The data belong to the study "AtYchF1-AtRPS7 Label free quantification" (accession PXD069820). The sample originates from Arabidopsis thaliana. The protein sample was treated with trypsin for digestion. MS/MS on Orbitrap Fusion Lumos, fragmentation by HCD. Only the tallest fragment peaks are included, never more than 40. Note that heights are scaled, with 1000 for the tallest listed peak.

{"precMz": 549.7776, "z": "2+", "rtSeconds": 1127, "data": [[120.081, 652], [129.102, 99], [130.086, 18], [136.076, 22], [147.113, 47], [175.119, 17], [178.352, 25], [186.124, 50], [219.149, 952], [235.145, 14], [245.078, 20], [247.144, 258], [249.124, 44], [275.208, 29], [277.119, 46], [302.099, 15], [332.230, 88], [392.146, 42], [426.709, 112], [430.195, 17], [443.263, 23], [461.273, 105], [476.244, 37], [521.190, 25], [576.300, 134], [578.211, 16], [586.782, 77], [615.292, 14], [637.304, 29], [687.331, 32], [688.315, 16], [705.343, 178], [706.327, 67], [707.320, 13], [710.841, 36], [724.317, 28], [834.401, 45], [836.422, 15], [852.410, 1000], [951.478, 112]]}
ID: FVFEDEGKK
Confidence: 99%
Mass error: +1.2 ppm
Backbone bonds with an ion: 8 of 8
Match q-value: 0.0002
Precursor neutral mass: 1097.541 Da
Labelled peaks: 147.113 = y1; 275.208 = y2; 332.230 = y3; 461.273 = y4; 576.300 = y5; 705.343 = y6; 852.410 = y7; 426.709 = y7 2+; 951.478 = y8; 476.244 = y8 2+; 247.144 = b2; 129.102 = y1-H2O; 130.086 = y1-NH3; 443.263 = y4-H2O; 687.331 = y6-H2O; 688.315 = y6-NH3; 834.401 = y7-H2O; 219.149 = a2; 186.124 = internal-GK; 245.078 = internal-ED; 249.124 = internal-FE-CO; 277.119 = internal-FE; 302.099 = internal-DEG; 392.146 = internal-FED; 430.195 = internal-DEGK; 521.190 = internal-FEDE; 120.081 = imm(F)